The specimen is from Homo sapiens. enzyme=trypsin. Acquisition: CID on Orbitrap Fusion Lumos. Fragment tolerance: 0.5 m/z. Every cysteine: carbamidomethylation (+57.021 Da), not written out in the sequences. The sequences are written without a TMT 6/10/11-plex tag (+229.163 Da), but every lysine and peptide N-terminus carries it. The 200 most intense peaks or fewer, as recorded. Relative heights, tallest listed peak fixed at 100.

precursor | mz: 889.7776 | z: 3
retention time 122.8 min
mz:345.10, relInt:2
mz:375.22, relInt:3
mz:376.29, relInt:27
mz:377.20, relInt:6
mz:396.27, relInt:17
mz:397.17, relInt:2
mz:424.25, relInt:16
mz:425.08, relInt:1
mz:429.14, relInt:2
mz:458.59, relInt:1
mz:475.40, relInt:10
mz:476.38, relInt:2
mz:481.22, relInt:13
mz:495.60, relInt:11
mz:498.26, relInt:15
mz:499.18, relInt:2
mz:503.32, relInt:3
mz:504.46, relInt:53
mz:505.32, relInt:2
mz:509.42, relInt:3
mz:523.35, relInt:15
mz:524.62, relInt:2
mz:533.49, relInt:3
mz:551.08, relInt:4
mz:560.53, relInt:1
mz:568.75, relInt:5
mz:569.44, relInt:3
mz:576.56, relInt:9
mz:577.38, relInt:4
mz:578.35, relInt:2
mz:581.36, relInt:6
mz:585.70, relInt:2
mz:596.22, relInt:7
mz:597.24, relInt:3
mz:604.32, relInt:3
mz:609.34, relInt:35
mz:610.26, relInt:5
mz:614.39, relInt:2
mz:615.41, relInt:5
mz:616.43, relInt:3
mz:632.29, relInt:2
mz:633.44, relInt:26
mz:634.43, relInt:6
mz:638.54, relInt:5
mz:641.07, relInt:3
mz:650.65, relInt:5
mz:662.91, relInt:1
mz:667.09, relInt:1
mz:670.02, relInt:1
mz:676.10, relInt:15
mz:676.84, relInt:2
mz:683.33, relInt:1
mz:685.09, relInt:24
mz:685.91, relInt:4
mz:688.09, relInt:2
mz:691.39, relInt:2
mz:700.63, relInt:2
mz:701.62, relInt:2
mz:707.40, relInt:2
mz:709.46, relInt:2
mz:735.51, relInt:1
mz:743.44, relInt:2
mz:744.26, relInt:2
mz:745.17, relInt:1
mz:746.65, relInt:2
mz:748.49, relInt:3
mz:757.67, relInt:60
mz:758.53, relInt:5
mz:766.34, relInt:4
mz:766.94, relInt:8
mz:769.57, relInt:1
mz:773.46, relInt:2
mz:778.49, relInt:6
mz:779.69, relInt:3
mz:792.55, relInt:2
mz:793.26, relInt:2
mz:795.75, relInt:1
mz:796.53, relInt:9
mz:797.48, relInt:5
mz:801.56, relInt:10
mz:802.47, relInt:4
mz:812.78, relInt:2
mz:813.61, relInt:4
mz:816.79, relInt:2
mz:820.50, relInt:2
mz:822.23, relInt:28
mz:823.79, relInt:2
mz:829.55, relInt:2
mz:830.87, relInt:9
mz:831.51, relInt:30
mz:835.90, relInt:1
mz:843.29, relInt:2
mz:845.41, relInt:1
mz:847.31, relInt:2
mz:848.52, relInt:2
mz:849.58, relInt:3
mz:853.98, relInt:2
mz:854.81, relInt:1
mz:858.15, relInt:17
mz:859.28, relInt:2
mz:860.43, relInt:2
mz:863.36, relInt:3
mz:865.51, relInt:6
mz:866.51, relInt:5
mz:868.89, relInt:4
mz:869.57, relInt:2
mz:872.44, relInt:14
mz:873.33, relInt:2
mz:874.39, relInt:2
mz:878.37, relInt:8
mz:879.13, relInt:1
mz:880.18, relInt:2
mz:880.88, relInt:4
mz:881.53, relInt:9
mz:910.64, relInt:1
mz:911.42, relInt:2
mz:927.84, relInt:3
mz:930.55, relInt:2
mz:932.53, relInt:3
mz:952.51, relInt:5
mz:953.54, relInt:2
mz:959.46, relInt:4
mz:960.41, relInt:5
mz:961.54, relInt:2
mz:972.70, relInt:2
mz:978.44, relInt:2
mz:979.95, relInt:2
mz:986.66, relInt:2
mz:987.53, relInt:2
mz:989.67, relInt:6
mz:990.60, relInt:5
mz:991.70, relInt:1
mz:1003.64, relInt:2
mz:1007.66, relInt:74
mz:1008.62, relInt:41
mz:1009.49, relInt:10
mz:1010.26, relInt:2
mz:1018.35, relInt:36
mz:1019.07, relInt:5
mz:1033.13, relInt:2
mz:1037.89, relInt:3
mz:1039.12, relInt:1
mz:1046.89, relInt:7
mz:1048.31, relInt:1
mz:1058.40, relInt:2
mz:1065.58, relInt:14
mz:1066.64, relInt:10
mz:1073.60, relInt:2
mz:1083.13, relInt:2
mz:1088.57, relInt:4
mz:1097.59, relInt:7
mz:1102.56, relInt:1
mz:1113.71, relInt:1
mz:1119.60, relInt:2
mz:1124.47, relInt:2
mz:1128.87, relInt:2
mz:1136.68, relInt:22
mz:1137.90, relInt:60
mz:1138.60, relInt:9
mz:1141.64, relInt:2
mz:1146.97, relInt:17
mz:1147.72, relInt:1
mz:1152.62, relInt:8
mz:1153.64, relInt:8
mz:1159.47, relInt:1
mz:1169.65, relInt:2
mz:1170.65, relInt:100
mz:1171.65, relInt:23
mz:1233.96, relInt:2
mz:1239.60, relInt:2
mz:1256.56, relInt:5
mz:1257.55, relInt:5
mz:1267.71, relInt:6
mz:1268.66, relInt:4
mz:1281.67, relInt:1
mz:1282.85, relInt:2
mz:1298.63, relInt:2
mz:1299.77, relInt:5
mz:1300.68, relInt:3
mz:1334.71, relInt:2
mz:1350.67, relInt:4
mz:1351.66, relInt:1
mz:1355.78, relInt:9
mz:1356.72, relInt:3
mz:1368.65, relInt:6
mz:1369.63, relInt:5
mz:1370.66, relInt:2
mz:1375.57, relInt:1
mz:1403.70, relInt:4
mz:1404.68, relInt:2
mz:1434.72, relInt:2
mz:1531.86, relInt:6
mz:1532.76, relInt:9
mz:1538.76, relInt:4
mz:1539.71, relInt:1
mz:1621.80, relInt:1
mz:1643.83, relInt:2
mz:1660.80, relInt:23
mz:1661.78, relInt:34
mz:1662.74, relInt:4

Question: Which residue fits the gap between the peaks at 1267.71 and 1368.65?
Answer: Spacing 100.94 -> threonine (T), residue mass 101.05.

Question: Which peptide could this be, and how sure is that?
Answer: SWTSSSSLSDTYEPNYGTVK (very strong, 99%)

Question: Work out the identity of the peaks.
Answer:
mz,ion
376.29,y1
377.20,y1 M+1
475.40,y2
476.38,y2 M+1
503.32,b2
504.46,y7^2+
576.56,y3
577.38,y3 M+1
604.32,b3
615.41,y4-H2O
633.44,y4
676.10,b11-H2O^2+
685.09,b11^2+
691.39,b4
796.53,y5
797.48,y5 M+1
830.87,b13^2+
865.51,b6
952.51,b7
953.54,b7 M+1
1007.66,y7
1008.62,y7 M+1
1018.35,b16^2+
1065.58,b8
1066.64,b8 M+1
1083.13,y18^2+
1136.68,y8
1137.90,b19-H2O^2+
1146.97,b19^2+
1152.62,b9
1267.71,b10
1268.66,b10 M+1
1299.77,y9
1300.68,y9 M+1
1350.67,b11-H2O
1351.66,b11-H2O M+1
1368.65,b11
1369.63,b11 M+1
1531.86,b12
1660.80,b13

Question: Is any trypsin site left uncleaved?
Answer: Missed cleavages: none.

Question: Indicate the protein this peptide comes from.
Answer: Rap guanine nucleotide exchange factor 6 (RAPGEF6, Q8TEU7), residues 1432 to 1451.

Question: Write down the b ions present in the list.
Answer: b2, b3, b4, b6, b7, b8, b9, b10, b11, b12, b13, b16 and b19.

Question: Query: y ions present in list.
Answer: y1, y2, y3, y4, y5, y7, y8, y9 and y18.